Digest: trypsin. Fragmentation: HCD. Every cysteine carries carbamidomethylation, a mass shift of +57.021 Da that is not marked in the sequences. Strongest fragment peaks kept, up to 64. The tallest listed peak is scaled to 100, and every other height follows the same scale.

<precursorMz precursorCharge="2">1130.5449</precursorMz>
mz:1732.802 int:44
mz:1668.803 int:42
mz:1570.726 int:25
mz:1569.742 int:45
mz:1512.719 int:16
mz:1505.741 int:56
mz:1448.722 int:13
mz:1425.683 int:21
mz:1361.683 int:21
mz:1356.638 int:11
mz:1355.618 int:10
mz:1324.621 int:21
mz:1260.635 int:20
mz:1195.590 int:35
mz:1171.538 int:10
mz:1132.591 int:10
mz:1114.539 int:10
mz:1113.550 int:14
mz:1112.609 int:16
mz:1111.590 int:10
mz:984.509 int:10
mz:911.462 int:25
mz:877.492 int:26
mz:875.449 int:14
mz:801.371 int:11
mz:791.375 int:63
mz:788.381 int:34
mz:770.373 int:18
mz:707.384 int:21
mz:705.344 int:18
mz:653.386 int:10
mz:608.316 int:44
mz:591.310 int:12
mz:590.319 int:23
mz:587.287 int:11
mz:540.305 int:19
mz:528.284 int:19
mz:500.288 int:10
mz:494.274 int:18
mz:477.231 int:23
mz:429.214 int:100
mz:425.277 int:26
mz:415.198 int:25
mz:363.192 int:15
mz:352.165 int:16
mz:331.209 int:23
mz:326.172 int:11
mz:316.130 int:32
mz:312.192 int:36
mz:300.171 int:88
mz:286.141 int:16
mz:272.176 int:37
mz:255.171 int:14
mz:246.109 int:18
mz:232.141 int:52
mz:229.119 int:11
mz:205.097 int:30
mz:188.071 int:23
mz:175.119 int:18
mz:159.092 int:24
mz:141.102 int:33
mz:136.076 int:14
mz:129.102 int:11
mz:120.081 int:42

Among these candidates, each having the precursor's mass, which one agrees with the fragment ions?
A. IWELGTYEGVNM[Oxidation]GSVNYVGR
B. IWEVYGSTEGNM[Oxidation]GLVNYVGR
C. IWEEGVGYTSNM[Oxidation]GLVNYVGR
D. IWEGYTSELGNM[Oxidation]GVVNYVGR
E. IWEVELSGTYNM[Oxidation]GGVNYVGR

Answer: B, IWEVYGSTEGNM[Oxidation]GLVNYVGR.

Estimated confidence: 0.99
Ions assigned:
429.21,b3
300.17,b2
1505.74,y15-CH4SO
232.14,y2
1569.74,y15
1732.80,y16
608.32,y5
1668.80,y16-CH4SO
272.18,a2
1195.59,y11
316.13,internal WE
877.49,y8
415.20,internal WEV
159.09,W immonium
331.21,y3
1425.68,y13
1361.68,y13-CH4SO
707.38,y6
1260.64,y12-CH4SO
528.28,b4
494.27,y4
246.11,internal GST
175.12,y1
1512.72,y14
136.08,Y immonium
1448.72,y14-CH4SO
229.12,internal EV
500.29,a4